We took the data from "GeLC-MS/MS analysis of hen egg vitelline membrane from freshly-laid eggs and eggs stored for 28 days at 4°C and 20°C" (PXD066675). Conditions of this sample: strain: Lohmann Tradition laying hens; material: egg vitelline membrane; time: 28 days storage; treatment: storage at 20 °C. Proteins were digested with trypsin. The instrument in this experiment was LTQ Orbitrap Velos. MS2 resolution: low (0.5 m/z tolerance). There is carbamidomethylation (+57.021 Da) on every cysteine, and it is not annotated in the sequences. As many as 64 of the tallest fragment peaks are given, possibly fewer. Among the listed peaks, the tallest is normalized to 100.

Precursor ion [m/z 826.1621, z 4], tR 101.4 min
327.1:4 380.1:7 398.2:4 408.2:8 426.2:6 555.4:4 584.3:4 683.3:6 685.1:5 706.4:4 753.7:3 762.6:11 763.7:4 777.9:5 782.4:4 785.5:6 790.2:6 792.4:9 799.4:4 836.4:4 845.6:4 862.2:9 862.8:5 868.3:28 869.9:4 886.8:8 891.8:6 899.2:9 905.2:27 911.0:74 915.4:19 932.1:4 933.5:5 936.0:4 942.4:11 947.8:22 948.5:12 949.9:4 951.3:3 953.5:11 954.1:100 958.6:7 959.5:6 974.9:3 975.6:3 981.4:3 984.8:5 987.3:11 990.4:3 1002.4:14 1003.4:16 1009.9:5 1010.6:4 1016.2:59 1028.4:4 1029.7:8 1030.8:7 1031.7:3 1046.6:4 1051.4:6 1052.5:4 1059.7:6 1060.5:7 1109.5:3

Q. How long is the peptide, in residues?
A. It has 30 residues.

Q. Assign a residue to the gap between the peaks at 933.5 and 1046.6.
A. Observed 113.1, residue mass 113.1, matched to leucine or isoleucine (L/I).

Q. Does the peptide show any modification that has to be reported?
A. Negative.

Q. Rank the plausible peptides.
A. EQSVEGAVERVDSSGTFVQLHLNLAQTACR
Estimated probability: 99%

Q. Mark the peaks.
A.
ion	m/z
b3-H2O	327.1
b4-H2O	426.2
b7-H2O	683.3
y6	706.4
y13++	762.6
b8-H2O	782.4
y15++	886.8
y8-H2O or y16++	915.4
y8	933.5
y26+++	953.5
y17++	958.6
y18++	1002.4
b19++	1003.4
y9	1046.6

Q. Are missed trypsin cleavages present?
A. Yes, 1; the enzyme did not cut after R10.

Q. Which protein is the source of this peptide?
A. Retinoic acid receptor responder protein 2 (A0A0K0PUH6), residues 46 to 75.

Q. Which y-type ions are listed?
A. y6, y8, y9, y13, y15, y17, y18 and y26.

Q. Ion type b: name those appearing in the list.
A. b19.